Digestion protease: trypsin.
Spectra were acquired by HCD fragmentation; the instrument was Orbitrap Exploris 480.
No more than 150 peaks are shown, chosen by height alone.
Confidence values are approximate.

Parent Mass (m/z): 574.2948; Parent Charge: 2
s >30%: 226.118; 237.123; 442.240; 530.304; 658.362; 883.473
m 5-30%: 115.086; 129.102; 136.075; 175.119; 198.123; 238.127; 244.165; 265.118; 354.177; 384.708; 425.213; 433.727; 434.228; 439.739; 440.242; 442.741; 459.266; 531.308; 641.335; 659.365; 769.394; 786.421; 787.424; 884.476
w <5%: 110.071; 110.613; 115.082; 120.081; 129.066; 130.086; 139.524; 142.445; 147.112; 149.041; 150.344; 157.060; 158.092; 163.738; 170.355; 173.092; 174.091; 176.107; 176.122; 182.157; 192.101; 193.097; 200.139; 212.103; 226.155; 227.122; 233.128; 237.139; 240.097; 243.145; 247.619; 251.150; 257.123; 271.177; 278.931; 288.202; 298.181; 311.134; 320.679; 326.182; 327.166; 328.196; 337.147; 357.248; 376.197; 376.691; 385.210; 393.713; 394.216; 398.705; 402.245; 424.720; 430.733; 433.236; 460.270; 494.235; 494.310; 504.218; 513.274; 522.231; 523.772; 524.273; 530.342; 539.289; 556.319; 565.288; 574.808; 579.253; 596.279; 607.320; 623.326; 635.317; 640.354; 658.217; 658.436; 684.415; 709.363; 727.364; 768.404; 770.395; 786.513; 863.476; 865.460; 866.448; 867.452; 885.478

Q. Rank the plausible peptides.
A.
1. TYPQQAGNIR, secure, 99%

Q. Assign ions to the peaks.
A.
- y8, 883.47
- a2, 237.12
- y8(2+), 442.24
- y6, 658.36
- int(PQ), 226.12
- y5, 530.30
- y7, 786.42
- y8 M+1, 884.48
- y8(2+) M+1, 442.74
- y8-NH3(2+), 433.73
- y4, 459.27
- int(PQ-CO), 198.12
- y6 M+1, 659.37
- y7-NH3, 769.39
- int(PQQ), 354.18
- immonium Y, 136.08
- b2, 265.12
- y1, 175.12
- y7 M+1, 787.42
- y6-NH3, 641.34
- y8-NH3(2+) M+1, 434.23
- int(PQQA), 425.21
- y5 M+1, 531.31
- a2 M+1, 238.13
- y8-NH3, 866.45
- y2, 288.20
- y9(2+), 523.77
- y7(2+), 393.71
- y7-NH3 M+1, 770.40
- y4 M+1, 460.27
- int(PQ) M+1, 227.12
- int(PQQAGN), 596.28
- y8 M+2, 885.48
- y9(2+) M+1, 524.27
- y3, 402.25
- int(QQ), 257.12
- y8-NH3 M+1, 867.45
- y1-NH3, 158.09
- y5-NH3, 513.27
- int(AG), 129.07
- y2-NH3, 271.18
- y7(2+) M+1, 394.22
- y1 M+1, 176.12
- precursor-H2O(2+), 565.29

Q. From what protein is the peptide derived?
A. Translation initiation factor 5A C-terminal domain-containing protein (HID58_034828, A0ABQ8C356, Brassica napus), residues 21 to 30 (shared; other genes: 14).

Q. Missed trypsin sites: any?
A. No, none.

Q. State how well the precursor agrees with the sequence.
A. The calculated m/z is 574.2964, so the error is -2.7 ppm.